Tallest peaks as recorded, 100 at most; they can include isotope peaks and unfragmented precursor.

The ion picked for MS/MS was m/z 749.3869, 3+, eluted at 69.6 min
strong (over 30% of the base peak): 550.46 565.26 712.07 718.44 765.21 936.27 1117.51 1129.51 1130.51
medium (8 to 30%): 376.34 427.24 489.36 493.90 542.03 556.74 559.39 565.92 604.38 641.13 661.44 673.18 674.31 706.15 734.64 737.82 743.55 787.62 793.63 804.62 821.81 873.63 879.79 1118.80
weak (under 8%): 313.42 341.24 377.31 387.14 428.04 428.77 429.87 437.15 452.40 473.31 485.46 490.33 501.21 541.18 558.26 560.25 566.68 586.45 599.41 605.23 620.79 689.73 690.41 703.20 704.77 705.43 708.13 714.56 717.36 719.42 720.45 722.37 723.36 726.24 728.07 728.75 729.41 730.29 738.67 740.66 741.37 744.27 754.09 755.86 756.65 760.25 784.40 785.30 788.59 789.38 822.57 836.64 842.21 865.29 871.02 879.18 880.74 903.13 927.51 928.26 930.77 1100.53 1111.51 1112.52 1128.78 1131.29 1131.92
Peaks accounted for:
376.34 y1
377.31 y1 isotope
387.14 b3
489.36 y2
501.21 b4
541.18 b5-NH3
550.46 b8-H2O(2+)
558.26 b5
559.39 b8(2+)
565.26 y9(2+)
604.38 y3
605.23 y3 isotope
661.44 y4
673.18 b6
674.31 y15(3+)
712.07 y16(3+)
718.44 y5
719.42 y5 isotope
743.55 parent-H2O(3+)
760.25 b7
765.21 b12(2+)
787.62 y11(2+)
789.38 y6
793.63 b13(2+)
821.81 b14(2+)
873.63 y13(2+)
879.79 b15(2+)
936.27 b16(2+)
1117.51 b8
1129.51 y9
1130.51 y9 isotope
Sequence: [Acetyl]-ALC[Carbamidomethyl]NGDSK[TMT6plex]PENAGGDLK[TMT6plex] (near certain, 99%)
Modifications: acetylation on the N-terminus, carbamidomethylation on C3, a TMT 6/10/11-plex tag on K8 and a TMT 6/10/11-plex tag on K17 | Calculated monoisotopic mass: 2245.1414 Da | Intensity explained: 64% | Backbone bonds with an ion: 14 of 16 | From protein: GMP synthase [glutamine-hydrolyzing] (Gmps, Q3THK7) | Species: Mus musculus | Observed mass: 2245.139 Da | Order not shown by the fragments: P9-N11

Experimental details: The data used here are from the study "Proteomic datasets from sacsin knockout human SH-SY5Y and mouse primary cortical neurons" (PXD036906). The biological source of the sample is Mus musculus. The digest was prepared with trypsin. Peptides were fragmented with CID. The fragment scans are low resolution (about ±0.5 m/z).